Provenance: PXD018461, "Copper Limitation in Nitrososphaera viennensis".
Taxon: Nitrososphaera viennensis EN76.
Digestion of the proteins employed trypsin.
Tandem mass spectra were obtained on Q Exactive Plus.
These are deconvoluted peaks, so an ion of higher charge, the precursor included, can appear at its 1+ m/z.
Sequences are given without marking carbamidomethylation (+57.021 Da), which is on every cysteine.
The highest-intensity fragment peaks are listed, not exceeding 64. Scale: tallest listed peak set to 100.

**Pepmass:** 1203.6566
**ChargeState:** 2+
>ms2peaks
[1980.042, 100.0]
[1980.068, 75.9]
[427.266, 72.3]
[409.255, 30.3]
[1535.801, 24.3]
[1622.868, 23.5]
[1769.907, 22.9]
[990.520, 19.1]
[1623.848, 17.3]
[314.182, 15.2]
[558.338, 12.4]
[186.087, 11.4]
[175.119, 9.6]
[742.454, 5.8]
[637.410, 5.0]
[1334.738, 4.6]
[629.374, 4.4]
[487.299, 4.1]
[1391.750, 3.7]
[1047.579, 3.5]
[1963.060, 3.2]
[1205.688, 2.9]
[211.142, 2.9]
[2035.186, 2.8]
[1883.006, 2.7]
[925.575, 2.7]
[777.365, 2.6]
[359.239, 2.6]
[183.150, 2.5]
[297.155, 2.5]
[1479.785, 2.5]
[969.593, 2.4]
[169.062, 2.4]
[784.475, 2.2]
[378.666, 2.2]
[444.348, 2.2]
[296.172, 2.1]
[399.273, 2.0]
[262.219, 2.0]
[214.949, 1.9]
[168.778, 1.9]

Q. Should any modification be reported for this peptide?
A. The answer is no.

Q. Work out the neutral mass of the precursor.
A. 2405.299 Da, where the mass equals 2 times (m/z − 1.00728).

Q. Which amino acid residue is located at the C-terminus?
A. Arginine (R).

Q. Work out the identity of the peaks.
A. 175.119 is y1, 359.239 is y3, 487.299 is y4, 558.338 is y5, 629.374 is y6, 742.454 is y7, 969.593 is y9, 1334.738 is y12, 1391.750 is y13, 1535.801 is y15, 1622.868 is y16, 1769.907 is y17, 1883.006 is y18, 1980.042 is y19, 990.520 is y19++, 186.087 is b2, 314.182 is b3, 427.266 is b4, 637.410 is b6, 784.475 is b7, 1963.060 is y19-NH3, 169.062 is b2-NH3, 296.172 is b3-H2O, 297.155 is b3-NH3, 409.255 is b4-H2O, 399.273 is a4, 183.150 is LP-CO internal, 211.142 is LP internal

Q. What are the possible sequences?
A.
* GQKLPIFSGSGMPHNILAAQIAR, probability 99%

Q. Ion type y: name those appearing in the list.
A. y1, y3, y4, y5, y6, y7, y9, y12, y13, y15, y16, y17, y18 and y19.

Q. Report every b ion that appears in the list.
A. b2, b3, b4, b6 and b7.